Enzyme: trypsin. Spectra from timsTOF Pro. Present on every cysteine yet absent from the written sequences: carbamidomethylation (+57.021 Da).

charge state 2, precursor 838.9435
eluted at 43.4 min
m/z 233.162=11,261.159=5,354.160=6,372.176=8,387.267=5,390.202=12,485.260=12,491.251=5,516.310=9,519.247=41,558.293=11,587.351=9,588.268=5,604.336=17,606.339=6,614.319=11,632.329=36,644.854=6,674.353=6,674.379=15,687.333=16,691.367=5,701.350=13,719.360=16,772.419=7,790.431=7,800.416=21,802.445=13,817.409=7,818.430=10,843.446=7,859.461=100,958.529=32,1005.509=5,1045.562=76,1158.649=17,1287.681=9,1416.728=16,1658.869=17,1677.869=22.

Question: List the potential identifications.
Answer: {"FLEELSVGQSAELVR": "99%"}

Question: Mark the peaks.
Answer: 233.162 = a2, 261.159 = b2, 372.176 = int(LEE), 387.267 = y3, 390.202 = b3, 485.260 = int(LEEL), 491.251 = a4, 516.310 = y4, 519.247 = b4, 587.351 = y5, 604.336 = a5, 614.319 = b5-H2O, 632.329 = b5, 674.379 = y6, 691.367 = a6, 701.350 = b6-H2O, 719.360 = b6, 790.431 = a7, 800.416 = b7-H2O, 802.445 = y7, 818.430 = b7, 859.461 = y8, 958.529 = y9, 1045.562 = y10, 1158.649 = y11, 1287.681 = y12, 1416.728 = y13

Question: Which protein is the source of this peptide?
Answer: 3-hydroxybutyryl-CoA dehydratase (CCNA_00741, A0A0H3C6G7), residues 6 to 20.